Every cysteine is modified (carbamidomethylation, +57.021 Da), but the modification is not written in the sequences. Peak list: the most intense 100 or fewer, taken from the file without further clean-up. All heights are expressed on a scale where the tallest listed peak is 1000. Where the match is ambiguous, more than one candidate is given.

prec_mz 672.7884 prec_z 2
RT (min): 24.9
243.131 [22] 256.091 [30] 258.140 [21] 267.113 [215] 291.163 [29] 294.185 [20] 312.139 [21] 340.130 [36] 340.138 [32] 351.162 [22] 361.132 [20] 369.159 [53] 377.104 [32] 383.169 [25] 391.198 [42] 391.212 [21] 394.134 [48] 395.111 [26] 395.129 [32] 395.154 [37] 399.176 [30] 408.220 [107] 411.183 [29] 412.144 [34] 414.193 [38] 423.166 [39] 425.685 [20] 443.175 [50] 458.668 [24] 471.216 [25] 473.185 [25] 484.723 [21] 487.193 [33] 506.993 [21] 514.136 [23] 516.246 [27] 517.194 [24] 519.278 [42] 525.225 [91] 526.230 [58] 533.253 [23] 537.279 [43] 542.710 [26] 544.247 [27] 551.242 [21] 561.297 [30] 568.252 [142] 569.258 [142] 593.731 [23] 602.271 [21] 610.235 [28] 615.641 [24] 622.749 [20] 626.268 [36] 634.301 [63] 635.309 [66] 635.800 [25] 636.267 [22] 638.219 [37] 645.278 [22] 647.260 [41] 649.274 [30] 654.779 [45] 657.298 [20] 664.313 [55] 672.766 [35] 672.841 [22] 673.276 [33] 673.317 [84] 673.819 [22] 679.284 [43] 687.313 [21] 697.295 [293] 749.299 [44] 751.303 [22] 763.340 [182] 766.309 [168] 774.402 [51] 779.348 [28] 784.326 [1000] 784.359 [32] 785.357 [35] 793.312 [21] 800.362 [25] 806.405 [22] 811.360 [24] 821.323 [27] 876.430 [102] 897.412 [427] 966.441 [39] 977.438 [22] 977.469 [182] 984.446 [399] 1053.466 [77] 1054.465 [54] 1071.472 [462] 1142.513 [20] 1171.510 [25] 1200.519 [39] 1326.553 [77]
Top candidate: GSESSLSECNFK
Confidence in the match: 99%
Not ruled out: none
PTMs: only the fixed ones; Theoretical neutral mass: 1343.5663 Da; Error: -3.0 ppm; Explained intensity: 50%; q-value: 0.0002; Residues whose order the peaks leave open: G1-S2, F11-K12
Peak assignments: b(3)-H2O 256.091; y(2) 294.185; b(4) 361.132; y(3)-NH3 391.198; y(3) 408.220; y(4) 568.252; y(5)-H2O 679.284; y(5) 697.295; y(6)-H2O 766.309; y(6) 784.326; y(7) 897.412; y(8)-H2O 966.441; y(8) 984.446; y(9)-H2O 1053.466; y(9)-H2O M+1 1054.465; y(9) 1071.472; y(10) 1200.519

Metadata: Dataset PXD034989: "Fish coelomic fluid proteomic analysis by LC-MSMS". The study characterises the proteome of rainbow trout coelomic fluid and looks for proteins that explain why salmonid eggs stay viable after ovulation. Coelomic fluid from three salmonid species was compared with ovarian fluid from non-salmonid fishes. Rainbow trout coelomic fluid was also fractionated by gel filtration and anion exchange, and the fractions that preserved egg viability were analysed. Proteins were proteolysed with trypsin. The data come from timsTOF Pro.